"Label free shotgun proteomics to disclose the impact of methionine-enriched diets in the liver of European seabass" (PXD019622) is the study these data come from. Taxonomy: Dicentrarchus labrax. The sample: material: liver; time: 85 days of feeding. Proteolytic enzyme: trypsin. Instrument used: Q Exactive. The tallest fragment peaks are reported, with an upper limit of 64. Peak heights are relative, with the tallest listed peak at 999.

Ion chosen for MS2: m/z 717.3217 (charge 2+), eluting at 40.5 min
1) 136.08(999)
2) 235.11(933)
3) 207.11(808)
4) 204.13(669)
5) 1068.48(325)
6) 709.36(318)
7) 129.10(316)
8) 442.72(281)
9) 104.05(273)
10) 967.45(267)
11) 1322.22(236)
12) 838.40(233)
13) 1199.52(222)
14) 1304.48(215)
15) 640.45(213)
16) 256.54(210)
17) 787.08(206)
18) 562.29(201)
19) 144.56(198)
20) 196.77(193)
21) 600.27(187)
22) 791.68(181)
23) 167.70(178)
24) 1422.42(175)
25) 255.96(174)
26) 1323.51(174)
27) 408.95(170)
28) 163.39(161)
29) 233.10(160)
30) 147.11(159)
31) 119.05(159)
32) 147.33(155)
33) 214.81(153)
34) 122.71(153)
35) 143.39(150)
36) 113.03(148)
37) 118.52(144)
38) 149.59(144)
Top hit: YAMTEEFSRDGK
Conf.: confident
Chemical formula: C61H92N16O22S; Calculated mass: 1432.6293 Da; Mass error: -0.3 ppm; Intensity explained: 59%; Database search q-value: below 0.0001; Residues the ladder does not order: Y1-A2, S8-D10
Labelled peaks: 136.08 [imm(Y)], 235.11 [b2], 207.11 [a2], 204.13 [y2], 1068.48 [y9], 709.36 [y6], 129.10 [y1-18], 104.05 [imm(M)], 967.45 [y8], 838.40 [y7], 1199.52 [y10], 562.29 [y5], 600.27 [y10(2+)], 233.10 [int. MT], 147.11 [y1]